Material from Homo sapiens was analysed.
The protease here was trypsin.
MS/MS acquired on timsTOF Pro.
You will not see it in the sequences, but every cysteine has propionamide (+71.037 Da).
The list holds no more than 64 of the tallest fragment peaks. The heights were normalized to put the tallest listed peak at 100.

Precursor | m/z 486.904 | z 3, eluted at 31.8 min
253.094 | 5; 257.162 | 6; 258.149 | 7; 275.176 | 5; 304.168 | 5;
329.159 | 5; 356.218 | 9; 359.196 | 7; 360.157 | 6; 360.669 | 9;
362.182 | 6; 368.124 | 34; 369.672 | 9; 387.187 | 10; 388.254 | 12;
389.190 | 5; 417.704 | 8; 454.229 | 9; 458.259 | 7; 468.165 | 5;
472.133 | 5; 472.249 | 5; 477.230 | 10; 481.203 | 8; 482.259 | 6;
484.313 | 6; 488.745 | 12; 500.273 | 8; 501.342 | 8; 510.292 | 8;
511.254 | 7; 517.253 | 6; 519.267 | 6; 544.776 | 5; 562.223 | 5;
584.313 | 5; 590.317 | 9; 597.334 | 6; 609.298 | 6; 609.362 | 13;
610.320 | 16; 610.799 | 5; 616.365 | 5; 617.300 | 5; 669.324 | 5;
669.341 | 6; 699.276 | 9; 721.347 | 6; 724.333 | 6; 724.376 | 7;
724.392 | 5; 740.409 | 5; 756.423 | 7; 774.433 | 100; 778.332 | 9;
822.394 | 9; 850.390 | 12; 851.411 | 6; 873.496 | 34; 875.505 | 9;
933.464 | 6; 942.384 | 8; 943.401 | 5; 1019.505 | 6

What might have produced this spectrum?
* HDDLKEMLDTNK [0.99]

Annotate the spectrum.
477.230 -> y4 | 590.317 -> y5 | 721.347 -> y6 | 850.390 -> y7 | 253.094 -> b2 | 368.124 -> b3 | 481.203 -> b4 | 609.298 -> b5 | 369.672 -> b6 2+ | 360.669 -> b6-H2O 2+
Likely also present: VVGSELIQK, charge 2, m/z 486.79; its peaks: 388.254 -> y3 | 501.342 -> y4 | 774.433 -> y7 | 873.496 -> y8